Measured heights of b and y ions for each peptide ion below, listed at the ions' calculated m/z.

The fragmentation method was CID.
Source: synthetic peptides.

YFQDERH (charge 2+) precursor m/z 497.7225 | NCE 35
(156.077, 9) [y1]
(311.139, 25) [b2]
(312.178, 21) [y2]
(342.657, 14) [y5++]
(416.191, 44) [y6++]
(420.188, 2) [b6++]
(439.198, 8) [b3]
(441.220, 29) [y3]
(554.225, 11) [b4]
(556.247, 45) [y4]
(683.267, 6) [b5]
(684.306, 100) [y5]
(831.374, 6) [y6]
(839.368, 30) [b6]

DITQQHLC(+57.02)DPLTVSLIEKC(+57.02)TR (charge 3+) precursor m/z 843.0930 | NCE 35
(276.167, 3) [y2]
(282.650, 1) [y4++]
(330.166, 3) [b3]
(347.171, 3) [y5++]
(403.713, 6) [y6++]
(418.717, 2) [b7++]
(436.197, 16) [y3]
(458.225, 4) [b4]
(460.255, 7) [y7++]
(498.732, 3) [b8++]
(503.771, 8) [y8++]
(553.305, 6) [y9++]
(556.245, 4) [b9++]
(564.292, 38) [y4]
(586.283, 8) [b5]
(603.829, 12) [y10++]
(604.772, 9) [b10++]
(660.371, 8) [y11++]
(661.314, 10) [b11++]
(693.335, 50) [y5]
(708.898, 100) [y12++]
(711.838, 13) [b12++]
(723.342, 16) [b6]
(761.372, 15) [b13++]
(766.411, 12) [y13++]
(804.888, 72) [b14++]
(806.419, 66) [y6]
(836.426, 12) [b7]
(846.426, 5) [y14++]
(861.430, 5) [b15++]
(902.968, 54) [y15++]
(917.972, 4) [b16++]
(919.503, 18) [y7]
(971.498, 90) [y16++]
(982.493, 6) [b17++]
(996.457, 15) [b8]
(1006.535, 59) [y8]
(1035.527, 20) [y17++]
(1046.541, 3) [b18++]
(1099.556, 14) [y18++]
(1105.603, 23) [y9]
(1111.484, 55) [b9]
(1126.556, 6) [b19++]
(1150.080, 6) [y19++]
(1177.080, 4) [b20++]
(1206.651, 17) [y10]
(1208.536, 8) [b10]
(1321.620, 9) [b11]
(1416.788, 7) [y12]
(1422.668, 2) [b12]
(1521.737, 3) [b13]
(1531.815, 1) [y13]
(1691.845, 1) [y14]
(1721.853, 2) [b15]

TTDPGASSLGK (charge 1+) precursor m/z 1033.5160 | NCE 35
(404.250, 2) [y4]
(491.282, 3) [y5]
(562.320, 1) [y6]
(716.394, 100) [y8]
(717.305, 5) [b8]
(830.389, 7) [b9]
(831.421, 4) [y9]
(887.411, 3) [b10]

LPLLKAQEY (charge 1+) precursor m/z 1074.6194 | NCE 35
(324.228, 7) [b3]
(437.312, 10) [b4]
(439.182, 2) [y3]
(510.219, 1) [y4]
(565.407, 21) [b5]
(636.444, 28) [b6]
(638.314, 17) [y5]
(751.398, 21) [y6]
(764.503, 35) [b7]
(864.483, 7) [y7]
(893.545, 100) [b8]
(961.535, 6) [y8]

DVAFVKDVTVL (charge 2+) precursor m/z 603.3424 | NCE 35
(215.103, 7) [b2]
(231.170, 7) [y2]
(286.140, 11) [b3]
(332.218, 4) [y3]
(433.208, 13) [b4]
(488.261, 15) [b9++]
(496.295, 7) [y9++]
(532.277, 22) [b5]
(537.795, 100) [b10++]
(545.829, 2) [y10++]
(546.313, 4) [y5]
(674.408, 20) [y6]
(773.477, 24) [y7]
(874.467, 20) [b8]
(920.545, 13) [y8]
(975.515, 37) [b9]
(991.582, 15) [y9]
(1074.583, 20) [b10]

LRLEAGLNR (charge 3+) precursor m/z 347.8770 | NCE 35
(175.119, 3) [y1]
(201.627, 17) [y3++]
(230.137, 37) [y4++]
(256.663, 30) [b4++]
(265.656, 37) [y5++]
(270.192, 12) [b2]
(289.162, 100) [y2]
(292.182, 51) [b5++]
(320.692, 33) [b6++]
(377.235, 31) [b7++]
(383.277, 5) [b3]
(386.719, 11) [y7++]
(402.246, 42) [y3]
(434.256, 2) [b8++]
(459.267, 68) [y4]
(464.770, 7) [y8++]
(512.319, 30) [b4]
(530.305, 18) [y5]
(583.356, 30) [b5]
(640.378, 20) [b6]

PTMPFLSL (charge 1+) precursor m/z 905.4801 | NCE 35
(330.148, 4) [b3]
(332.218, 4) [y3]
(427.201, 7) [b4]
(479.286, 2) [y4]
(574.269, 11) [b5]
(576.339, 100) [y5]
(687.353, 69) [b6]
(707.380, 31) [y6]
(774.385, 72) [b7]

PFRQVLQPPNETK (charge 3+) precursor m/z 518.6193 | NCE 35
(248.160, 7) [y2]
(265.148, 1) [b4++]
(314.682, 8) [b5++]
(343.179, 34) [y6++]
(371.224, 22) [b6++]
(377.203, 1) [y3]
(401.230, 4) [b3]
(435.253, 63) [b7++]
(463.751, 2) [y8++]
(483.780, 10) [b8++]
(491.246, 6) [y4]
(513.285, 18) [y9++]
(529.288, 3) [b4]
(588.299, 11) [y5]
(589.327, 4) [b10++]
(628.357, 12) [b5]
(653.849, 15) [b11++]
(655.365, 7) [y11++]
(685.352, 100) [y6]
(704.373, 3) [b12++]
(728.899, 5) [y12++]
(741.441, 14) [b6]
(813.410, 9) [y7]
(869.499, 17) [b7]
(926.494, 1) [y8]

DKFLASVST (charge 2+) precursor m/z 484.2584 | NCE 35
(207.098, 36) [y2]
(244.129, 10) [b2]
(288.163, 3) [b5++]
(306.166, 10) [y3]
(381.213, 2) [b7++]
(391.198, 3) [b3]
(393.198, 67) [y4]
(424.729, 17) [b8++]
(464.235, 71) [y5]
(504.282, 76) [b4]
(575.319, 100) [b5]
(577.319, 7) [y6]
(662.351, 25) [b6]
(724.388, 25) [y7]
(761.419, 74) [b7]
(848.451, 33) [b8]